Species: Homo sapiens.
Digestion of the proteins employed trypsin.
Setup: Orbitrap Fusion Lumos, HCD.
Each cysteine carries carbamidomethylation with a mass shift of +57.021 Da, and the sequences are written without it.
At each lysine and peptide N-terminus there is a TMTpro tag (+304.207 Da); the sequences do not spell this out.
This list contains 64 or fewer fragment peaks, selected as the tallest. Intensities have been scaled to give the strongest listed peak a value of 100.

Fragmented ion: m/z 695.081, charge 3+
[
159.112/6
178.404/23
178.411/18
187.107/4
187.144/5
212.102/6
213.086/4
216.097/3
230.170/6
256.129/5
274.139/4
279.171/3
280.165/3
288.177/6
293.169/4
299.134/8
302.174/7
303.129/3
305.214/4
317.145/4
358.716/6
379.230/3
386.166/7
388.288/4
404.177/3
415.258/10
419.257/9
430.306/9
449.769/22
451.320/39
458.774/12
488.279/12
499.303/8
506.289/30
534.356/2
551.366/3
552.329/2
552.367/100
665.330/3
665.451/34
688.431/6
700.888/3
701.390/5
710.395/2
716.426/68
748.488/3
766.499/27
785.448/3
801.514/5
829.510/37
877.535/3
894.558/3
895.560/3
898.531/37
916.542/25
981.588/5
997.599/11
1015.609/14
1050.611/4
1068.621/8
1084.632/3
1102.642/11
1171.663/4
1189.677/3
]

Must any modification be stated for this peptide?
No, none to report.

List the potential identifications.
NSPLLSVSSQTITK (99%)

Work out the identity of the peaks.
451.32,y(1)
552.37,y(2)
665.45,y(3)
766.50,y(4)
894.56,y(5)
981.59,y(6)
1068.62,y(7)
419.26,b(1)
506.29,b(2)
716.43,b(4)
829.51,b(5)
916.54,b(6)
1015.61,b(7)
1102.64,b(8)
1189.68,b(9)
534.36,y(2)-H2O
748.49,y(4)-H2O
877.54,y(5)-NH3
1050.61,y(7)-H2O
488.28,b(2)-H2O
898.53,b(6)-H2O
997.60,b(7)-H2O
1084.63,b(8)-H2O
1171.66,b(9)-H2O
688.43,a(4)
801.51,a(5)
159.11,SV-CO internal
187.11,SV internal
216.10,SQ internal
256.13,SVS-H2O internal
274.14,SVS internal
299.13,SQT-H2O internal
303.13,SSQ internal
317.15,SQT internal
404.18,SSQT internal
305.21,whole tag
895.56,y(5) iso1

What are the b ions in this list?
b1, b2, b4, b5, b6, b7, b8 and b9.

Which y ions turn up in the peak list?
y1, y2, y3, y4, y5, y6 and y7.

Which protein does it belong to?
RING finger protein 214 (RNF214, Q8ND24), residues 46 to 59.

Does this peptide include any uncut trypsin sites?
Missed sites: 0.